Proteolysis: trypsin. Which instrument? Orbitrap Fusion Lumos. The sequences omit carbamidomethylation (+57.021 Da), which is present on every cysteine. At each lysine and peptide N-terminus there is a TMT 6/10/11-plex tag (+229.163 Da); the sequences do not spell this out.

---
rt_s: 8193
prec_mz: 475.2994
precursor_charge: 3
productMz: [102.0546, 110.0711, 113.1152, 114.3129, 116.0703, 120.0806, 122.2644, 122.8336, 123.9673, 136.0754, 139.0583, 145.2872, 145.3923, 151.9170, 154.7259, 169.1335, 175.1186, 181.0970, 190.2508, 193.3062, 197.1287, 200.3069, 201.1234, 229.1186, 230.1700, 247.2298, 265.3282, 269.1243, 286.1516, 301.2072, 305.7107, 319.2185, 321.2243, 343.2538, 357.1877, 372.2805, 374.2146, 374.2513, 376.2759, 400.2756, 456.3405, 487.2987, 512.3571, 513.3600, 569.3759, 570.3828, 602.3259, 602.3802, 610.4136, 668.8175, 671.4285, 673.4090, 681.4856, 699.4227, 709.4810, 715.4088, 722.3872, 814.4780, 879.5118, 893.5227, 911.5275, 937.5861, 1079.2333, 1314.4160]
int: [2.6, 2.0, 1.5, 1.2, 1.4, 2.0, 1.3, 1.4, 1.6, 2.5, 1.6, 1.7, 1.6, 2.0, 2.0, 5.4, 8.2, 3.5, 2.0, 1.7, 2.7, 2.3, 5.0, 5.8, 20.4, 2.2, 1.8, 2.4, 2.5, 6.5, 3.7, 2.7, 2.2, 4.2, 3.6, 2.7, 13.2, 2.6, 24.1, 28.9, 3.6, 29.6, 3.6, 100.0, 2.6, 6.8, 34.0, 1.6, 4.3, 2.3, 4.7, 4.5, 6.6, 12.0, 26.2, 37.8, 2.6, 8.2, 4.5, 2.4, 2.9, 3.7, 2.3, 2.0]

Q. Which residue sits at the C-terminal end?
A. Arginine, written R.

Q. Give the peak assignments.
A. int. PV-CO (169.1335); y1 (175.1186); int. PV (197.1287); int. LD-CO (201.1234); int. LD (229.1186); whole tag (230.1700); y2-NH3 (286.1516); b1 (301.2072); y3-NH3 (357.1877); a2 (372.2805); y3 (374.2146); b2 (400.2756); y4 (487.2987); b3 (513.3600); y5 (602.3259); b4 (610.4136); a5 (681.4856); b5 (709.4810); y6 (715.4088); y7 (814.4780); y8-H2O (893.5227); y8 (911.5275); b7 (937.5861)

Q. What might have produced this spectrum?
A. AVLPVLDLAQR
Probability: 99%

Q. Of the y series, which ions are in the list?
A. y1, y3, y4, y5, y6, y7 and y8.

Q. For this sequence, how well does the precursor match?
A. The m/z calculates to 475.2993, so the error is +0.2 ppm.